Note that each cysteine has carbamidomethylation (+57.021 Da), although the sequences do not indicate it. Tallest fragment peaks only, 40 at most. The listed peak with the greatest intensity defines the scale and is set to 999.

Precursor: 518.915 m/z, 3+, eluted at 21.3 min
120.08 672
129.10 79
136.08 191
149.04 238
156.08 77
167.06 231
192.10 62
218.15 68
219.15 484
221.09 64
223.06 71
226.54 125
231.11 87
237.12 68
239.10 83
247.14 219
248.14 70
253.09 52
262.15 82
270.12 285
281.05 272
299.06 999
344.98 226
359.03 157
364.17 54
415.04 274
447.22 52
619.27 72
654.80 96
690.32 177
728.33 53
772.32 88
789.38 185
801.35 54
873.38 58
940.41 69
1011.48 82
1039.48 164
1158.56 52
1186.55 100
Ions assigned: {"270.12": "y2 +HN", "654.80": "y11++", "728.33": "y12++ +F", "247.14": "b2 +VF", "1186.55": "b10", "253.09": "y2-NH3", "219.15": "a2", "1158.56": "a10", "120.08": "immonium F"}
ID: VFSDTDRDHLVHN
Conf.: likely
Next best: nothing close
Neutral mass: 1553.723 Da

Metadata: Biological source: Fomitopsis pinicola. The proteins had been digested by trypsin. Spectrometer: Orbitrap Exploris 480.